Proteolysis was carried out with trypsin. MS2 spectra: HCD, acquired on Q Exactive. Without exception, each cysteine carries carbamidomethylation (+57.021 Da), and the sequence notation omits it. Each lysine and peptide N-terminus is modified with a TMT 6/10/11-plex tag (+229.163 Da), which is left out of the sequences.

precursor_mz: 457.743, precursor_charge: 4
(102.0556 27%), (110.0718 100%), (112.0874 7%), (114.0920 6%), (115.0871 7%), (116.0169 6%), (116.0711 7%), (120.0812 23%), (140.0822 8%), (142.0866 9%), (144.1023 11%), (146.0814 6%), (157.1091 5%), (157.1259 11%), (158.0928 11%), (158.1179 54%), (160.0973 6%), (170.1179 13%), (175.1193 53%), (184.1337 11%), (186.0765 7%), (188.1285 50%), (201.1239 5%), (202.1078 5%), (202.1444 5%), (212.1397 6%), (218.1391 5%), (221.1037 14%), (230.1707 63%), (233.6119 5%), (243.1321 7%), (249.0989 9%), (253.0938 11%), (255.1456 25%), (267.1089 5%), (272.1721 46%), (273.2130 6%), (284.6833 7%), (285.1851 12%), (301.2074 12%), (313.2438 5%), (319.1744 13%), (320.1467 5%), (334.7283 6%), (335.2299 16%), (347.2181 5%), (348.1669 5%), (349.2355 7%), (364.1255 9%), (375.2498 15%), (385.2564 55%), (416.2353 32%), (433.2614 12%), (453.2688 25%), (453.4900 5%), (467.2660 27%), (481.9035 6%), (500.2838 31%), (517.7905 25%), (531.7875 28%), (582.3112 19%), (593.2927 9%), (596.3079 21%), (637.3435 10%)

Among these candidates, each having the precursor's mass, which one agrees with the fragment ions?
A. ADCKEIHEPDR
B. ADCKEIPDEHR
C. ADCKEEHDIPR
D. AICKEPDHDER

Option C: ADCKEEHDIPR.

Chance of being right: 0.99
Identified fragments: 102.0556 immonium E; 110.0718 immonium H; 112.0874 immonium R-NH3; 157.1091 y1-H2O; 158.0928 y1-NH3; 175.1193 y1; 230.1707 intact tag; 249.0989 int EH-H2O; 253.0938 int HD; 255.1456 y2-NH3; 267.1089 int EH; 272.1721 y2; 273.2130 a1; 301.2074 b1; 319.1744 y5 2+; 385.2564 y3; 416.2353 b2; 453.4900 prec-NH3 4+; 467.2660 b4 2+; 481.9035 b8 3+; 500.2838 y4; 531.7875 b5 2+; 596.3079 b6 2+; 637.3435 y5